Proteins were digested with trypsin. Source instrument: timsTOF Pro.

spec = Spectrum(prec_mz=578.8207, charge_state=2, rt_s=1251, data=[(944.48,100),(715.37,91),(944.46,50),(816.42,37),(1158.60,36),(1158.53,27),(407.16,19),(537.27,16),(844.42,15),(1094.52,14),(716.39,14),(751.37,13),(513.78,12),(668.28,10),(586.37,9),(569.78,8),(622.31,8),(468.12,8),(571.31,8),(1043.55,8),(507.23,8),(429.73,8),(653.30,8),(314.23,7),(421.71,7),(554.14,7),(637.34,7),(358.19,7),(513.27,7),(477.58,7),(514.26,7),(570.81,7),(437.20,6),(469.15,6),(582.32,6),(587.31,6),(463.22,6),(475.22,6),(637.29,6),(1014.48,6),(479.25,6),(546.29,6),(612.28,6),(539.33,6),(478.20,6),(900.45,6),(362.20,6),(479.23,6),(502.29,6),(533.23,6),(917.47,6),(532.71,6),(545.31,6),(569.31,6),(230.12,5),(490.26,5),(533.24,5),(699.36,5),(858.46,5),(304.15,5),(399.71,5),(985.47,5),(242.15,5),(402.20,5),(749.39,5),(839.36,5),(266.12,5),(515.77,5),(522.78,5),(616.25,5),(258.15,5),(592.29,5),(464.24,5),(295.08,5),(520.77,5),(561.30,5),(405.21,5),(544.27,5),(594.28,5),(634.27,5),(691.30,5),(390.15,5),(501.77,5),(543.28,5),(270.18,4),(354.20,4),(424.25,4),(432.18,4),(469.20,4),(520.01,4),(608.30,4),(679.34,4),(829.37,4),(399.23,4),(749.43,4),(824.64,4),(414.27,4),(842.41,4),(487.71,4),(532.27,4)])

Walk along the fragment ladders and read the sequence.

The precursor, m/z 578.8207 with charge state 2+, has neutral mass 1155.627 Da.

y ladder, read from the C-terminal end, beginning with water plus a proton (19.018):
y? 490.26: +471.24 = a gap, not read here
y? 715.37: +225.11 = a gap (could be P + Q, in either order)
y? 816.42: +101.05 = T
y? 944.48: +128.06 = a gap (could be Q, or A + G, in either order)
y? 1043.55: +99.07 = V
How far from the last y ion to MH+? 113.08 = L/I

From a start of one proton (1.007), the b ions read from the N-terminal end:
b? 270.18: +269.17 = a gap (could be L/I + R, in either order)
b? 539.33: +269.15 = a gap, not read here

Joining the ladders at b 270.18 and y 944.48: 57.02 = G
Joining the ladders at b 270.18 and y 816.42: 71.04 = A
Joining the ladders at b 539.33 and y 715.37: 97.06 = P
Joining the ladders at b 539.33 and y 490.26: 128.05 = Q

Reading, N- to C-terminus: LVGATPQ[471.24] (unresolved stretches are given as masses). L is written for L/I.

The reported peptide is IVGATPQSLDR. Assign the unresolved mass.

Gap 471.24 -> SLDR (471.244)
The whole peptide comes to 1155.625 Da, against 1155.627 measured.

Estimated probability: 0.99
Annotation: int GAT (230.12); b3 (270.18); y6(2+) (358.19); y7-H2O(2+) (399.71); b5-H2O (424.25); y4 (490.26); y10-H2O(2+) (513.27); b6 (539.33); y6 (715.37); y7 (816.42); y9 (944.48); y10 (1043.55)